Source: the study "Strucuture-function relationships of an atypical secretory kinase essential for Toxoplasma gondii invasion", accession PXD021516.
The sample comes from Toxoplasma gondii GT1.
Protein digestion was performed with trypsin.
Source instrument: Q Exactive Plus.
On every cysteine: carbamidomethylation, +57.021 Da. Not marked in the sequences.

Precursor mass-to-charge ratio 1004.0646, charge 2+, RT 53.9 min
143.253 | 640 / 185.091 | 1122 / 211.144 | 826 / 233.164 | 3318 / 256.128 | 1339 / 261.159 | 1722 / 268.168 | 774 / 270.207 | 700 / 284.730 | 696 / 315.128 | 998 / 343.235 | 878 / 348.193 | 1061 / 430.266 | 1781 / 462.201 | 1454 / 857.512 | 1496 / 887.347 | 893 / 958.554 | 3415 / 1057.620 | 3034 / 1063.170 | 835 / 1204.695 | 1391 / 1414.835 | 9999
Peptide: FISSSAPLFVTGASLVSPVK (90%)
Theoretical neutral mass: 2006.1088 Da
Mass error: +2.9 ppm
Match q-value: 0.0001
Organism: Toxoplasma gondii
Interpreted peaks:
- int SP, 185.091
- int PL, 211.144
- a2, 233.164
- int SAP, 256.128
- b2, 261.159
- y3, 343.235
- b3, 348.193
- y4, 430.266
- y9, 857.512
- y10, 958.554
- y11, 1057.620
- y12, 1204.695
- y14, 1414.835